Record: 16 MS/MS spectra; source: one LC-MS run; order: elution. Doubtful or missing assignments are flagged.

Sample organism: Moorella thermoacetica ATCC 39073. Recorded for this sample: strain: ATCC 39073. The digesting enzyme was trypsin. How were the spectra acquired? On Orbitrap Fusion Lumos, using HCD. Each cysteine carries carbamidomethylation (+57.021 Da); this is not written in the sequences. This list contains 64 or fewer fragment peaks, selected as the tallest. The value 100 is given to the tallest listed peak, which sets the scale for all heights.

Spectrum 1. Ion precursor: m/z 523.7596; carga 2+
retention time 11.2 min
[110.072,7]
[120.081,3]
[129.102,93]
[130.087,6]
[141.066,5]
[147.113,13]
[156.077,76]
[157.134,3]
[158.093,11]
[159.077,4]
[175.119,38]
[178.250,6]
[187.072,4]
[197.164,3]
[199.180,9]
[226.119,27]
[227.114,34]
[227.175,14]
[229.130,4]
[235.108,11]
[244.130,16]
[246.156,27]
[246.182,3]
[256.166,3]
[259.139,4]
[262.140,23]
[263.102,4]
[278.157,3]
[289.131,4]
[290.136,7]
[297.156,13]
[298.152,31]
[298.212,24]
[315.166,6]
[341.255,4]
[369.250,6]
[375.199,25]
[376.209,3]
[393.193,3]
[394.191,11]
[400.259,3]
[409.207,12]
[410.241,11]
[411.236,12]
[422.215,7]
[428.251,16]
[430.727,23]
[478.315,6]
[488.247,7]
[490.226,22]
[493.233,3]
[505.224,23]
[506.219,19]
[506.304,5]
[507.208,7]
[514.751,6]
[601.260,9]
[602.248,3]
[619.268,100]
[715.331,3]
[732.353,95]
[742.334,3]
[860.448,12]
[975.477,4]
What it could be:
#1 ADKIEDEAR 99%
Elemental formula: C42H71N13O18; Monoisotopic mass: 1045.5040 Da; Mass error: +0.6 ppm; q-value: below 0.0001; Measured neutral mass: 1045.505 Da
Matched peaks: y5 (619.268), y6 (732.353), y1 (175.119), y2 (246.156), y3 (375.199), y7++ (430.727), y4 (490.226), internal-DK (244.130), b4 (428.251), b3-H2O (297.156), y7 (860.448), y1-NH3 (158.093), b4-H2O (410.241), y5-H2O (601.260), y7-NH3++ (422.215), prec-H2O++ (514.751), b3 (315.166), b2 (187.072), a2 (159.077), y8 (975.477), y2-NH3 (229.130), y5-NH3 (602.248), a4 (400.259), y6-NH3 (715.331)

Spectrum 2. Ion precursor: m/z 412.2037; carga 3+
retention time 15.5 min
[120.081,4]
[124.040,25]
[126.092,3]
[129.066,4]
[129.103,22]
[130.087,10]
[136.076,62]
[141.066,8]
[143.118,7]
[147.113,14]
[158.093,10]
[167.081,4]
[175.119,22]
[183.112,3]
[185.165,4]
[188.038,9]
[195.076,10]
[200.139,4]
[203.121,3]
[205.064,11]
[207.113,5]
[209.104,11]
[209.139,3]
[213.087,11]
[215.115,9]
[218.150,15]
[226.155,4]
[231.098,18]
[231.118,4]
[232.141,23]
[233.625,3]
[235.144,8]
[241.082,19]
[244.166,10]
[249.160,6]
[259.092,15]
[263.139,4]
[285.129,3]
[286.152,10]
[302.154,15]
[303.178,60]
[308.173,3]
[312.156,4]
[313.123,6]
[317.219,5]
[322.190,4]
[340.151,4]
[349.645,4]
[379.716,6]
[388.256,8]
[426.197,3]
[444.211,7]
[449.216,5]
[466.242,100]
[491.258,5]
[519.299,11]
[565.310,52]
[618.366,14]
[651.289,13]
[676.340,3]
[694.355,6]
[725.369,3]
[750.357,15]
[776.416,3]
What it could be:
#1 YIAHVCSTAGR 99%
Elemental formula: C52H83N17O16S; Monoisotopic mass: 1233.5924 Da; Mass error: -2.6 ppm; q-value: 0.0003; Measured neutral mass: 1233.589 Da
Matched peaks: imm. Y (136.076), y3 (303.178), y2 (232.141), y1 (175.119), y7 (750.357), y6 (651.289), y1-NH3 (158.093), y3-NH3 (286.152), y2-NH3 (215.115), y8++ (444.211), a2 (249.160), y5 (491.258), internal-IAH (322.190), internal-AHV (308.173)
Apparently also in the isolation window: GM[Oxidation]VMAVAK/2 at m/z 411.71, with y1 (147.113), b2 (205.064), y2 (218.150), y3 (317.219), y4 (388.256), y5 (519.299), y6 (618.366)

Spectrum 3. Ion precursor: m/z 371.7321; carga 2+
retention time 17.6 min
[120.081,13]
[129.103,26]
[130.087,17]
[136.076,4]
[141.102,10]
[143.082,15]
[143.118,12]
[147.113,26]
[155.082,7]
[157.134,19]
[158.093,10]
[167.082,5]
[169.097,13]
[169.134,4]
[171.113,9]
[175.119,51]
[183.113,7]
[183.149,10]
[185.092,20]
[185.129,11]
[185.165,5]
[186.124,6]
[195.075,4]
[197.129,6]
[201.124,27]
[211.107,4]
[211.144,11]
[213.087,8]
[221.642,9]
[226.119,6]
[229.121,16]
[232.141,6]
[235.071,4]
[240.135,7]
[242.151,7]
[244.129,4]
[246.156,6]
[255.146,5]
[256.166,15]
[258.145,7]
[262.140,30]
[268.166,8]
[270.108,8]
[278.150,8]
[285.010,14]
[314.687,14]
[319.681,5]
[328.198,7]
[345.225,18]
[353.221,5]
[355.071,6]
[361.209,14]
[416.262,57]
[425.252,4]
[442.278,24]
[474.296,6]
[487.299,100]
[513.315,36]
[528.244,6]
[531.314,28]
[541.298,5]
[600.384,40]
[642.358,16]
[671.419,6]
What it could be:
#1 AALAAVAR 95%
Elemental formula: C32H59N11O9; Monoisotopic mass: 741.4497 Da; Mass error: -0.1 ppm; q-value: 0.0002; Measured neutral mass: 741.450 Da
Matched peaks: y5 (487.299), y4 (416.262), y1 (175.119), y6 (600.384), y3 (345.225), b2 (143.082), b3 (256.166), y1-NH3 (158.093), internal-AAV (242.151), y3-NH3 (328.198), y2 (246.156), y7 (671.419)
Apparently also in the isolation window: DPGLVDK/2 at m/z 372.20, with y1 (147.113), b2 (213.087), y2 (262.140), b3 (270.108), y3 (361.209), y4 (474.296), y5 (531.314)

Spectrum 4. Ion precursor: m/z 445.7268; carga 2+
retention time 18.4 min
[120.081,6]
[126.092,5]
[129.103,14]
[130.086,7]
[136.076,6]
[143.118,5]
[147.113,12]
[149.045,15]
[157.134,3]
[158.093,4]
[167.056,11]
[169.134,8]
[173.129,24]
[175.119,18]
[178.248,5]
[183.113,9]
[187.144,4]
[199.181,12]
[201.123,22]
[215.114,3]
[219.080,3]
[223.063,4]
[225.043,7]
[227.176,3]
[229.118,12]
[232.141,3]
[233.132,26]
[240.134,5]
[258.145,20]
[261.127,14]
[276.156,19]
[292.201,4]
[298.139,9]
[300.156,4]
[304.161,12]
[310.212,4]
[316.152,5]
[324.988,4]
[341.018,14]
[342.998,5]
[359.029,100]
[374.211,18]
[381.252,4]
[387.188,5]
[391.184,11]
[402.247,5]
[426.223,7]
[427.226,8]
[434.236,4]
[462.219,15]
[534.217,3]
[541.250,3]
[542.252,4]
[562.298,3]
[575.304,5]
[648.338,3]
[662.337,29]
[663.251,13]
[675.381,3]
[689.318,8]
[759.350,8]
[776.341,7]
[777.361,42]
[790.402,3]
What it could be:
#1 IDSLADEK 99%
Elemental formula: C37H63N9O16; Monoisotopic mass: 889.4393 Da; Mass error: -0.3 ppm; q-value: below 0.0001; Measured neutral mass: 889.439 Da
Matched peaks: y7 (777.361), y6 (662.337), a2 (201.123), y2-H2O (258.145), y2 (276.156), y4 (462.219), y1-H2O (129.103), y1 (147.113), b2 (229.118), y3 (391.184), b3-H2O (298.139), y7-H2O (759.350), y1-NH3 (130.086), b3 (316.152), y5 (575.304), internal-DSLA (387.188), internal-LAD (300.156)
Apparently also in the isolation window: VDLQTTGR/2 at m/z 445.24, with y1 (175.119), y2 (232.141), y4 (434.236), y5 (562.298), y6 (675.381), y7 (790.402)

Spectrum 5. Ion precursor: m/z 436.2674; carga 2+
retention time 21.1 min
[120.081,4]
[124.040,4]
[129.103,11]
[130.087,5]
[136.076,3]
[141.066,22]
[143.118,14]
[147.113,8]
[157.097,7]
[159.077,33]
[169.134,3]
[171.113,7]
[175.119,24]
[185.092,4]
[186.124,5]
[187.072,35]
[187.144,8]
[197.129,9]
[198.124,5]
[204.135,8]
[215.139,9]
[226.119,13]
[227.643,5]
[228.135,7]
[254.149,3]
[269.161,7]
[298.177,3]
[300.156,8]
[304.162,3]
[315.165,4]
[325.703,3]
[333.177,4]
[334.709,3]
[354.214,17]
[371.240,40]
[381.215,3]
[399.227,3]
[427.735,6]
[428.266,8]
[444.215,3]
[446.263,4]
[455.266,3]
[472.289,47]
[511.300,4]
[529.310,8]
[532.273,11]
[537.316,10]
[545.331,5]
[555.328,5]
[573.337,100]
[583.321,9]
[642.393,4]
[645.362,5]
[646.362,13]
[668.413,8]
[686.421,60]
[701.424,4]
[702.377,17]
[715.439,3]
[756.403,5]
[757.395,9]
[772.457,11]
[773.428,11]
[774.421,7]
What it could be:
#1 VGAVVEAVK 90%
Elemental formula: C39H70N10O12; Monoisotopic mass: 870.5175 Da; Mass error: +3.2 ppm; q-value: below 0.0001; Measured neutral mass: 870.520 Da
Matched peaks: a2 (129.103), y8 (772.457), y1 (147.113), b2 (157.097), b3 (228.135), y5 (545.331), y1-NH3 (130.087), y4 (446.263), y7 (715.439)

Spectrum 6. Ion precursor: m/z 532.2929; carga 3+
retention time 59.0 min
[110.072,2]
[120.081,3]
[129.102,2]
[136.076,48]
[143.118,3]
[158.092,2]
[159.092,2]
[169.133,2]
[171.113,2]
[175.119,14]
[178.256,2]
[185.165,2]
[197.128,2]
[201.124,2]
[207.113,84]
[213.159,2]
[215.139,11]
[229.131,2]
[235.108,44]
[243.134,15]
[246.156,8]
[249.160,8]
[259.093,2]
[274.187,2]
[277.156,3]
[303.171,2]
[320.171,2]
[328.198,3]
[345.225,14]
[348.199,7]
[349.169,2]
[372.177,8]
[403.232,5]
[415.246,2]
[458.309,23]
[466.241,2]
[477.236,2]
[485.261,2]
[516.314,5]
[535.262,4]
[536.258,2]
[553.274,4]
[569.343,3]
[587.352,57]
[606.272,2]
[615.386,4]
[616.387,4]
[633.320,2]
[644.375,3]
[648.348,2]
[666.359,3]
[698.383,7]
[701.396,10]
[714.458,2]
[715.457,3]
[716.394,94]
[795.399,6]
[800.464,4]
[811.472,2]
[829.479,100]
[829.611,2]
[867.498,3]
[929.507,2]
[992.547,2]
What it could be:
#1 HSLQSLEVGQIIDR 90%
Elemental formula: C68H115N21O23; Monoisotopic mass: 1593.8475 Da; Mass error: +5.9 ppm; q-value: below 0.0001; Measured neutral mass: 1593.857 Da
Matched peaks: y1 (175.119), y6 (701.396), b7 (795.399), y4 (516.314), y3 (403.232), b5 (553.274), y7 (800.464), b5-H2O (535.262), b6 (666.359), y5 (644.375), b4 (466.241), y8 (929.507), imm. H (110.072), b6-H2O (648.348), y1-NH3 (158.092), b3-H2O (320.171)
Apparently also in the isolation window: AYLEEIVAR/2 at m/z 532.30, with b2 (235.108), y2 (246.156), y3 (345.225), y4 (458.309), b4 (477.236), y5 (587.352), y6 (716.394), y7 (829.479), y8 (992.547)

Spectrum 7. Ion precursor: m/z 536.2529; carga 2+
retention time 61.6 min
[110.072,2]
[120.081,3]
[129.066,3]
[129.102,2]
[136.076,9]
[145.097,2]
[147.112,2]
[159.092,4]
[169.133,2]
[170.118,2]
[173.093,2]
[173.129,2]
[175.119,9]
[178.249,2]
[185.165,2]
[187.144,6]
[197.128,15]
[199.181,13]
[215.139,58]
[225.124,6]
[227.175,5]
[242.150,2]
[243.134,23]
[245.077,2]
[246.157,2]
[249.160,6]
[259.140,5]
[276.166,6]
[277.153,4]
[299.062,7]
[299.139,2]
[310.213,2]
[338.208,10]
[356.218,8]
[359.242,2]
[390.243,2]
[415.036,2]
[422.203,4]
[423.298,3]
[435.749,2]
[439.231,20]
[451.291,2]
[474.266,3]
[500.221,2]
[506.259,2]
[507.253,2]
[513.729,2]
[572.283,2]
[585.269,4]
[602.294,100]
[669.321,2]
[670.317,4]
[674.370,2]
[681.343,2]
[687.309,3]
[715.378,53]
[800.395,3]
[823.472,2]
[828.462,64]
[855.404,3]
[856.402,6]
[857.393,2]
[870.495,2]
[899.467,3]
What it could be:
#1 [Gln->pyro-Glu]-QIDEEDLAR 90%
Elemental formula: C44H70N12O19; Monoisotopic mass: 1070.4880 Da; Mass error: +3.0 ppm; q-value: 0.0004; Measured neutral mass: 1070.491 Da
Matched peaks: a2 (197.128), y1 (175.119), b2 (225.124), y4 (474.266), y3 (359.242), y2 (246.157)
Apparently also in the isolation window: EILIYYTR/2 at m/z 535.80, with b2 (243.134), y2 (276.166), b3 (356.218), y3 (439.231), y4 (602.294), y5 (715.378), y6 (828.462)

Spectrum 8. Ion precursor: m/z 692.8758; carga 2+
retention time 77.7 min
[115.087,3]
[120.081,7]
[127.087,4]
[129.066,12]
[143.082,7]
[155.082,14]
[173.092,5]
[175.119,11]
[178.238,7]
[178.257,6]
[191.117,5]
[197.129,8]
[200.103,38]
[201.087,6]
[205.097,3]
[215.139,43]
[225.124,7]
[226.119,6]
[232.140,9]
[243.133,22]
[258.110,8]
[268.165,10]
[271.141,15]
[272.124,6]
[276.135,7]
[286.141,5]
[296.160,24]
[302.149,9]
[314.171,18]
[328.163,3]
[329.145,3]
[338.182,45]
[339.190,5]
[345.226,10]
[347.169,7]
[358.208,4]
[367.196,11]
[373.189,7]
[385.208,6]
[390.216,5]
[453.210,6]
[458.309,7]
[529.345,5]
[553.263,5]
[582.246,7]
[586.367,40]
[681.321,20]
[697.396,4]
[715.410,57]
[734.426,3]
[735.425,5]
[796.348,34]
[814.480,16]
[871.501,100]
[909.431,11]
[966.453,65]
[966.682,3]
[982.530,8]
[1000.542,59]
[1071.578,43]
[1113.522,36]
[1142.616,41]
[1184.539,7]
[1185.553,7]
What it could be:
#1 ELAAEGVEGAILGR 99%
Elemental formula: C59H101N17O21; Monoisotopic mass: 1383.7358 Da; Mass error: +0.9 ppm; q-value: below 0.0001; Measured neutral mass: 1383.737 Da
Matched peaks: y9 (871.501), y10 (1000.542), y7 (715.410), y11 (1071.578), a2 (215.139), y12 (1142.616), y6 (586.367), b3-H2O (296.160), b2 (243.133), b3 (314.171), y8 (814.480), b4-H2O (367.196), y1 (175.119), b10-H2O (909.431), y3 (345.226), y2 (232.140), y10-H2O (982.530), internal-AEG (258.110), y4 (458.309), b2-H2O (225.124), internal-AA (143.082), internal-AE (201.087), b4 (385.208), internal-AAE (272.124), internal-AE-CO (173.092), y5 (529.345), internal-EGV (286.141), b6-H2O (553.263), y7-H2O (697.396), y7++ (358.208), internal-AA-CO (115.087), internal-AAEG (329.145)
Apparently also in the isolation window: GAAAFGIDVEDYR/2 at m/z 692.33, with b2 (129.066), b3 (200.103), b4 (271.141), y2 (338.182), y3 (453.210), y5 (681.321), y6 (796.348), y8 (966.453), y9 (1113.522)

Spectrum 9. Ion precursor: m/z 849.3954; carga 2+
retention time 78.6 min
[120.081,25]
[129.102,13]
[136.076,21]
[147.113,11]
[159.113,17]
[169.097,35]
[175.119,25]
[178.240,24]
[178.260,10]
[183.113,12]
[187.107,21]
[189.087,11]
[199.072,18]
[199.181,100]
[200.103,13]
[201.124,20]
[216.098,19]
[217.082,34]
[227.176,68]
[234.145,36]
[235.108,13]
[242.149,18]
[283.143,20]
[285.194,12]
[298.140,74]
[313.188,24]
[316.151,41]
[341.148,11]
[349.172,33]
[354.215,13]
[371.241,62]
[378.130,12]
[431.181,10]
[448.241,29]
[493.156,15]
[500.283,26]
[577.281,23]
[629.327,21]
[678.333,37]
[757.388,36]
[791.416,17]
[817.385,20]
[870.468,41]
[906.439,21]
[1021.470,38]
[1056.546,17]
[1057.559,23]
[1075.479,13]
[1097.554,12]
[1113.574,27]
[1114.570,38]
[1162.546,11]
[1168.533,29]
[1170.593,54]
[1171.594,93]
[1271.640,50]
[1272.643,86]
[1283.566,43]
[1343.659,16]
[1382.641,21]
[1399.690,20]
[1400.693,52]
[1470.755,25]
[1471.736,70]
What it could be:
#1 VSEVDFDDLTEVDSK 99%
Elemental formula: C72H112N16O31; Monoisotopic mass: 1696.7679 Da; Mass error: +4.9 ppm; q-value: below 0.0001; Protein's organism: Moorella thermoacetica; Measured neutral mass: 1696.776 Da
Matched peaks: b3-H2O (298.140), y11 (1283.566), b3 (316.151), y9 (1021.470), y6 (678.333), y2 (234.145), b2-H2O (169.097), y3 (349.172), y10 (1168.533), y4 (448.241), imm. F (120.081), y5 (577.281), y12 (1382.641), b2 (187.107), y8 (906.439), y7 (791.416), a2 (159.113), internal-DFDD (493.156), y1-H2O (129.102), internal-DFD (378.130), y1 (147.113), internal-SEVD (431.181)
Apparently also in the isolation window: LLAGATGGWLQEEPVR/2 at m/z 848.96, with y1 (175.119), b2 (227.176), y3 (371.241), y4 (500.283), y5 (629.327), y6 (757.388), y7 (870.468), y8 (1056.546), y9 (1113.574), y10 (1170.593), y11 (1271.640), y13 (1399.690)

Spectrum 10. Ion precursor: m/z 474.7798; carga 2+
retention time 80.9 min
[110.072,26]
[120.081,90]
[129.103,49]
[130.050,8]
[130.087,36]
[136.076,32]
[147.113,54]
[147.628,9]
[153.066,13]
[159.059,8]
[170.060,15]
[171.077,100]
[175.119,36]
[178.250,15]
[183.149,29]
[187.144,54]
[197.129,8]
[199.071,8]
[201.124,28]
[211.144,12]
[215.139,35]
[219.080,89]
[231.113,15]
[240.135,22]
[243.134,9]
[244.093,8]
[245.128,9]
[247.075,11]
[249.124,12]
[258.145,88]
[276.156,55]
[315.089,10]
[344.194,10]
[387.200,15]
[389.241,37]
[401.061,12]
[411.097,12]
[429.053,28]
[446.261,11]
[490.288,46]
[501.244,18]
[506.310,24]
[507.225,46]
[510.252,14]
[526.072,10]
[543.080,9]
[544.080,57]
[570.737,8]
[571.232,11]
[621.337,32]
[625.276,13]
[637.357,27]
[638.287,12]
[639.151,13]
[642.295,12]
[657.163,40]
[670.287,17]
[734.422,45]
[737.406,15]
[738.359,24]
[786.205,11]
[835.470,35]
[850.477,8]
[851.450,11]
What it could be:
#1 ITIDLFAR 99%
Elemental formula: C44H73N11O12; Monoisotopic mass: 947.5440 Da; Mass error: +1.1 ppm; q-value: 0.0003; Measured neutral mass: 947.545 Da
Matched peaks: imm. F (120.081), a2 (187.144), y6 (734.422), y1 (175.119), y7 (835.470), b2 (215.139), y5 (621.337), y4 (506.310), b2-H2O (197.129)

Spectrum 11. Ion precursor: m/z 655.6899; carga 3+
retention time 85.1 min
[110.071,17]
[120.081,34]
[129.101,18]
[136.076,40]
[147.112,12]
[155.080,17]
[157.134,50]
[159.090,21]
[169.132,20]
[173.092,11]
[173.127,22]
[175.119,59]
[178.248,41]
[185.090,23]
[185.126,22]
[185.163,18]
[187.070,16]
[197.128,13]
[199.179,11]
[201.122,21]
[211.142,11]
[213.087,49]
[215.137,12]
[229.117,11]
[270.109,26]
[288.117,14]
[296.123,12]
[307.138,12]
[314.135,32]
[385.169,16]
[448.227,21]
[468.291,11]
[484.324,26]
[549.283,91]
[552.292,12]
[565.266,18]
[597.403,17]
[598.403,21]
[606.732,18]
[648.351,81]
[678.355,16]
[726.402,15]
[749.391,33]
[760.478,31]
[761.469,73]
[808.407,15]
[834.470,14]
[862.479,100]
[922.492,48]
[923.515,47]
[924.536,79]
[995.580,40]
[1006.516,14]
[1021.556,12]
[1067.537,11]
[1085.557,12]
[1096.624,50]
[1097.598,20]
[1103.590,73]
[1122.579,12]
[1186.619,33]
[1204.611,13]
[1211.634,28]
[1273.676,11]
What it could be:
#1 AILDAAHGIPGSTLVTAMAR 99%
Elemental formula: C85H145N25O26S; Monoisotopic mass: 1964.0513 Da; Mass error: -1.8 ppm; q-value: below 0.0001; Measured neutral mass: 1964.048 Da
Matched peaks: b9 (862.479), y5 (549.283), y6 (648.351), b12 (1103.590), y1 (175.119), a2 (157.134), b13-H2O (1186.619), b8 (749.391), b2 (185.126), y4 (448.227), imm. H (110.071), y10 (1006.516), b13 (1204.611), b12-H2O (1085.557), b12++ (552.292), y13 (1273.676)

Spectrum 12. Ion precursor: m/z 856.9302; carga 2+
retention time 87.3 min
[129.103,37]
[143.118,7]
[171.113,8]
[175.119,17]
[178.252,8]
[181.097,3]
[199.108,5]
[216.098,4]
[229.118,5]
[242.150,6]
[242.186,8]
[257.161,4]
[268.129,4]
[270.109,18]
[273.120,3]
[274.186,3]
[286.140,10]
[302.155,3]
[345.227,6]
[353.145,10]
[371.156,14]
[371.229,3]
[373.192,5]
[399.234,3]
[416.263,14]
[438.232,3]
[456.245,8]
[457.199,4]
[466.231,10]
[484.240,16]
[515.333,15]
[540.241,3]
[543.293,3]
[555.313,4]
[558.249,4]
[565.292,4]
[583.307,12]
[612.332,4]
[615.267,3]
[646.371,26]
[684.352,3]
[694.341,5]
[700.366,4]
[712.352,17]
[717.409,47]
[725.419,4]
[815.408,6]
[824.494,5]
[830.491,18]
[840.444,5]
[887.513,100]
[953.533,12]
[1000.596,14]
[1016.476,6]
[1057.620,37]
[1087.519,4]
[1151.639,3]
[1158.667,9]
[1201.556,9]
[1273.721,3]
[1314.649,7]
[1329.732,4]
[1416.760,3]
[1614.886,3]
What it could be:
#1 IDGILNASNPWEVER 90%
Elemental formula: C75H117N21O25; Monoisotopic mass: 1711.8529 Da; Mass error: -4.1 ppm; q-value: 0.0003; Measured neutral mass: 1711.846 Da
Matched peaks: y1 (175.119), b3 (286.140), y10 (1201.556), y11 (1314.649), y6 (815.408), y8 (1016.476), b2 (229.118), y9 (1087.519), b3-H2O (268.129)
Apparently also in the isolation window: LKPGDTIVEPTSGNTGIGLAMVAAVR/3 at m/z 856.47, with b2 (242.186), y2 (274.186), y3 (345.227), y4 (416.263), y5 (515.333), b6 (612.332), y6 (646.371), y7 (717.409), b7 (725.419), b8 (824.494), y8 (830.491), y9 (887.513), b9 (953.533), y10 (1000.596), y11 (1057.620), b11 (1151.639), y12 (1158.667), y14 (1329.732), y15 (1416.760)

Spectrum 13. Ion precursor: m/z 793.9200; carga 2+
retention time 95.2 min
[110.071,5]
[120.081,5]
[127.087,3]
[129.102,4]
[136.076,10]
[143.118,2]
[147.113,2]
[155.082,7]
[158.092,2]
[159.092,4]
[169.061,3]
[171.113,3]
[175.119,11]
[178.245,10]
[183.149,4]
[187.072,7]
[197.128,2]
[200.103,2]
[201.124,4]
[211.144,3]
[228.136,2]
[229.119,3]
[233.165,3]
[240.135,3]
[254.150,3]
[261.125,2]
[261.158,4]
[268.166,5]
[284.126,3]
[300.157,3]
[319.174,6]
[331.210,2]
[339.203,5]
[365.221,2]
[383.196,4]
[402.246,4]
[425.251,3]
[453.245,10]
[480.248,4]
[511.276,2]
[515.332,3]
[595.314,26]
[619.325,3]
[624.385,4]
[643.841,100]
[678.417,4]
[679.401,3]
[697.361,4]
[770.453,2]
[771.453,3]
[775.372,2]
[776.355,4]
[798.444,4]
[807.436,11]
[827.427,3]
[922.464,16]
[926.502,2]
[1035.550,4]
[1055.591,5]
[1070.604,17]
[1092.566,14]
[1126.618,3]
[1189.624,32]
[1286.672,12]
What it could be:
#1 EGLPPGIDEYLAGVR selected as M+1 90%
Elemental formula: C71H112N18O23; Monoisotopic mass: 1584.8148 Da; Measured neutral mass: 1585.825 Da (M+1 peak)
Matched peaks: y12++ (643.841), y11 (1189.624), y11++ (595.314), y8 (922.464), y10 (1092.566), y12 (1286.672), y7 (807.436), y1 (175.119), imm. Y (136.076), internal-PG (155.082), b2 (187.072), internal-GLP (268.166), internal-ID-CO (201.124), internal-LP-CO (183.149), y4 (402.246), y9 (1035.550), internal-PPGID (480.248), internal-PGID (383.196), internal-PG-CO (127.087), internal-LP (211.144), b2-H2O (169.061), y5 (515.332), internal-ID (229.119), b3 (300.157), internal-GL (171.113), internal-GL-CO (143.118), internal-AGV (228.136), internal-GLPP (365.221), y1-NH3 (158.092), y3 (331.210)

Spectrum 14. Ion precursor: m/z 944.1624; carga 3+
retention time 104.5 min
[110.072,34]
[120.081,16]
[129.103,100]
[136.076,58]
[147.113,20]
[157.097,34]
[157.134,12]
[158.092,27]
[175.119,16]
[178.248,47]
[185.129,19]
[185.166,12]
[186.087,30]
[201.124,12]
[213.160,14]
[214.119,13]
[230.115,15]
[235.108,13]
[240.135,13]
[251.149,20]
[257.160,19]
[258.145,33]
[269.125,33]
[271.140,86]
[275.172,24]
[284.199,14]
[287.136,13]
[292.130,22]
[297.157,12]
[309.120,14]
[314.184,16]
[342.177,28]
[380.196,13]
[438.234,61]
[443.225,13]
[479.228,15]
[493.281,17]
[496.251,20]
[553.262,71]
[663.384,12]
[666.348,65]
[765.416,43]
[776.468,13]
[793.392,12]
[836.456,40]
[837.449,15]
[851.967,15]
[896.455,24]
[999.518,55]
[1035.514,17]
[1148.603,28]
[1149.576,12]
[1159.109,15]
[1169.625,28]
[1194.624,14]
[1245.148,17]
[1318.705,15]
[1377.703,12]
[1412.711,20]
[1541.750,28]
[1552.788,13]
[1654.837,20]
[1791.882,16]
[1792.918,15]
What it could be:
#1 GVNATAGIIELHLENEGIYAVIDYQK 99%
Elemental formula: C127H200N32O41; Monoisotopic mass: 2829.4549 Da; Mass error: +3.7 ppm; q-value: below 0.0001; Protein's organism: Moorella thermoacetica; Measured neutral mass: 2829.465 Da
Matched peaks: a2 (129.103), b3 (271.140), y4 (553.262), y5 (666.348), y3 (438.234), imm. Y (136.076), y8 (999.518), y6 (765.416), y7 (836.456), imm. H (110.072), b2 (157.097), y2-NH3 (258.145), internal-NAT-H2O (269.125), internal-NA (186.087), y10 (1169.625), b4 (342.177), y13 (1541.750), internal-NA-CO (158.092), y2 (275.172), y15++ (896.455), internal-YQ (292.130), y1 (147.113), y14 (1654.837), internal-LH (251.149), b6-H2O (496.251), y12 (1412.711), y2-H2O (257.160), internal-IELH (493.281), y22++ (1245.148), y15 (1791.882), a4 (314.184), y20++ (1159.109), internal-TAG (230.115), internal-VI (213.160), y21++ (1194.624), internal-GII (284.199), internal-YA (235.108), internal-NAT (287.136), internal-VN (214.119), internal-ELH (380.196), b5 (443.225), internal-VI-CO (185.166)

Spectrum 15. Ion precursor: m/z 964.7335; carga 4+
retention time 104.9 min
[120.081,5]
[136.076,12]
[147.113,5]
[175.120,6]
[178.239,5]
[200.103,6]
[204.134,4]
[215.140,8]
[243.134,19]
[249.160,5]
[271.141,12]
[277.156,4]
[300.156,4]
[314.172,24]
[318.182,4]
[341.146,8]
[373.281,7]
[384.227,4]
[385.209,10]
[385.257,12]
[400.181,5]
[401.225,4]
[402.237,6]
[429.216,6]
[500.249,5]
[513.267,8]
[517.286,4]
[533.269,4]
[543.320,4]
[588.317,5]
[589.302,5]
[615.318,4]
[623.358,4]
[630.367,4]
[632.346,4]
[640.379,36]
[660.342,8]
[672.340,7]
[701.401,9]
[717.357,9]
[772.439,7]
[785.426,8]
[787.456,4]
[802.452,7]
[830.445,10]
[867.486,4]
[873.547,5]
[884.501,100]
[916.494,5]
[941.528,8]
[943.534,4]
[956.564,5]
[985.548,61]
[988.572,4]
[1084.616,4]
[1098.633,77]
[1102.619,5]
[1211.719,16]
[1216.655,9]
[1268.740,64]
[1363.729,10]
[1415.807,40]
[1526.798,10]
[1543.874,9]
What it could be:
#1 IMENALTSNNNQIDAVVASNDSTAGGAIQALAAQNLAGK 60%
#2 something else 40%
Measured neutral mass: 3854.905 Da
Matched peaks: y13 (1268.740), y7 (701.401), y8 (772.439), b6 (672.340), y1 (147.113), y10 (956.564), y11 (1084.616), y6 (630.367), y2 (204.134)
Apparently also in the isolation window: LEAAQFGILTPFPGTPLR/2 at m/z 964.54, with y1 (175.120), b2 (243.134), b3 (314.172), b4 (385.209), y3 (385.257), b5 (513.267), y6 (640.379), b6 (660.342), b7 (717.357), y7 (787.456), b8 (830.445), y8 (884.501), b9 (943.534), y9 (985.548), y10 (1098.633), y11 (1211.719), y13 (1415.807), y14 (1543.874)

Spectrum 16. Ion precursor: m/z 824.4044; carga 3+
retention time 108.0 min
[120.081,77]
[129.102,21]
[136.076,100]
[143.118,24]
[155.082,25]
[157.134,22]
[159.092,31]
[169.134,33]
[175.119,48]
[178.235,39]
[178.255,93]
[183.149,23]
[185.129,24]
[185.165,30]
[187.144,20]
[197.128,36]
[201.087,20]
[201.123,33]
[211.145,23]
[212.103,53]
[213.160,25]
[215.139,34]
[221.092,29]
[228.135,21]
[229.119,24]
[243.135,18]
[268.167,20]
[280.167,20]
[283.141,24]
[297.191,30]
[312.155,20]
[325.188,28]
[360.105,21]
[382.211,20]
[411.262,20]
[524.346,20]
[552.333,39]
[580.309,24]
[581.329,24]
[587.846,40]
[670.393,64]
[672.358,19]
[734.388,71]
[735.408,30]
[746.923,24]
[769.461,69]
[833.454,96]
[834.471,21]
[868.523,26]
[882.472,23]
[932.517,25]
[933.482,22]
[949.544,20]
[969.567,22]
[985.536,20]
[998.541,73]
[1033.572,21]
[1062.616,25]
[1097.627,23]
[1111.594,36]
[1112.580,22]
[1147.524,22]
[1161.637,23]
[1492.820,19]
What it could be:
#1 FDDEDLVLAEYGATVVGM[Oxidation]EILR 90%
Elemental formula: C109H171N25O38S; Monoisotopic mass: 2470.1938 Da; Mass error: -1.0 ppm; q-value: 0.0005; Measured neutral mass: 2470.191 Da
Matched peaks: imm. Y (136.076), y7 (833.454), imm. F (120.081), y6 (734.388), y7-CH4SO (769.461), y6-CH4SO (670.393), y1 (175.119), y8-CH4SO (868.523), y8 (932.517), y11++ (581.329), y11-CH4SO (1097.627), y11 (1161.637), b10 (1147.524), y9 (1033.572), internal-DDE (360.105)